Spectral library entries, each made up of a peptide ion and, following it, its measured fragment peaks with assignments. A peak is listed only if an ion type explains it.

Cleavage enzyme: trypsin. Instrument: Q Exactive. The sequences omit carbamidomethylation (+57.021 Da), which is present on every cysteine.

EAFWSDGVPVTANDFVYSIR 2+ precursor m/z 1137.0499
pk 120.081 23 F immonium
pk 159.092 24 W immonium
pk 173.091 2 a2
pk 175.119 11 y1
pk 197.128 3 VP internal
pk 201.087 17 b2
pk 306.159 3 FW-CO internal
pk 334.156 7 FW internal
pk 348.156 5 b3
pk 375.234 4 y3
pk 534.234 2 b4
pk 538.297 4 y4
pk 784.435 26 y6
pk 1084.541 4 y9
pk 1185.584 13 y10
pk 1381.716 98 y12
pk 1382.708 100 y12 13C
pk 1739.855 5 y16
Estimated confidence: 99%